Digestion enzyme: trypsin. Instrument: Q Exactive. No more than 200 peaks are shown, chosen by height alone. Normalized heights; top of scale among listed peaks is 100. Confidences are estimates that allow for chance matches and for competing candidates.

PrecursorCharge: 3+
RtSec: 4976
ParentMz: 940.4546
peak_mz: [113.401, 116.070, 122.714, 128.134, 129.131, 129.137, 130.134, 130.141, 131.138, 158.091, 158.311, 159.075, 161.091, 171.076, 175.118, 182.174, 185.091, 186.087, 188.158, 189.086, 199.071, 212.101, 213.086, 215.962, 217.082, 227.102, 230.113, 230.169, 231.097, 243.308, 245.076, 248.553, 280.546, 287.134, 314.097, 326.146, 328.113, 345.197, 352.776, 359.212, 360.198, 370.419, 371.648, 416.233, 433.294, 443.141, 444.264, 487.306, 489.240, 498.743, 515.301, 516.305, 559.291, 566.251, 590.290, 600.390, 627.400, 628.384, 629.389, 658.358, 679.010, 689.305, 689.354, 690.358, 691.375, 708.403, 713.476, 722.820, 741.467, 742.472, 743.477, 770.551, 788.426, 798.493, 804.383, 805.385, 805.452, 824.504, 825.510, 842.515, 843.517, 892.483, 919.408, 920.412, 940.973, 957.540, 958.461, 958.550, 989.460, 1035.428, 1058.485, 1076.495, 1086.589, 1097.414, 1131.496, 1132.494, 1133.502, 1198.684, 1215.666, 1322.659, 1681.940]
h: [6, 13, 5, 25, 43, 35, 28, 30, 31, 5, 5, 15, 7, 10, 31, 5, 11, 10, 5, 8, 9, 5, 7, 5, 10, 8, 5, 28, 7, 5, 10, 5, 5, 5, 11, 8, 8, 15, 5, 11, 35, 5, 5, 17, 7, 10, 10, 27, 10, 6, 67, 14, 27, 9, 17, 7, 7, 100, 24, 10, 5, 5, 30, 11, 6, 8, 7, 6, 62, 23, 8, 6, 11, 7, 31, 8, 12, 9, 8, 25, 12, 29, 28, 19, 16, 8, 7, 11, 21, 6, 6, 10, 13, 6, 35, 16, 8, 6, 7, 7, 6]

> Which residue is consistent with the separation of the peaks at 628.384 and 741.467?
The peaks are 113.083 apart, matching leucine or isoleucine (L/I) with residue mass 113.084.

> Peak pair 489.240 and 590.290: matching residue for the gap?
The residue matching the gap of 101.050 is threonine (T), residue mass 101.048.

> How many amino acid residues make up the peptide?
It has 25 residues.

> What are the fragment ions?
175.118 -> y1; 360.198 -> y3; 489.240 -> y4; 590.290 -> y5; 689.354 -> y6; 804.383 -> y7; 919.408 -> y8; 1131.496 -> y10; 566.251 -> y10^2; 359.212 -> b1; 416.233 -> b2; 515.301 -> b3; 628.384 -> b4; 741.467 -> b5; 842.515 -> b6; 957.540 -> b7; 1086.589 -> b8; 158.091 -> y1-17; 287.134 -> y5-17^2; 824.504 -> b6-18; 487.306 -> a3; 600.390 -> a4; 713.476 -> a5; 159.075 -> int(SA); 161.091 -> int(ST-28); 171.076 -> int(ST-18); 185.091 -> int(PD-28); 186.087 -> int(GQ); 189.086 -> int(ST); 199.071 -> int(TN(deam)-18); 212.101 -> int(SAA-18); 213.086 -> int(PD); 217.082 -> int(TN(deam)); 230.113 -> int(SAA); 231.097 -> int(TE); 245.076 -> int(N(deam)E); 328.113 -> int(PDN(deam)); 443.141 -> int(PDN(deam)D); 230.169 -> cleaved tag; 128.134 -> reporter ion; 129.131 -> reporter ion; 129.137 -> reporter ion; 130.134 -> reporter ion; 130.141 -> reporter ion; 131.138 -> reporter ion; 516.305 -> b3+i; 629.389 -> b4+i; 690.358 -> y6+i; 742.472 -> b5+i; 743.477 -> b5+2i; 805.385 -> y7+i; 825.510 -> b6-18+i; 843.517 -> b6+i; 920.412 -> y8+i; 1132.494 -> y10+i; 1133.502 -> y10+2i

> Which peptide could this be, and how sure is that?
(tmt)-EGVILTN(deam)ESAASTGQPDN(deam)DVTEGQR (confidence 95%)

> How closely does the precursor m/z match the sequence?
theoretical_mz=940.4509; error=+4.0 ppm.

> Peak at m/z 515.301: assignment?
The peak at m/z 515.301 is assigned to b3, which represents the first 3 residues (EGV), charge 1+.

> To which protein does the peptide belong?
RNA cytosine C(5)-methyltransferase NSUN2 (NSUN2, Q08J23), residues 713 to 737.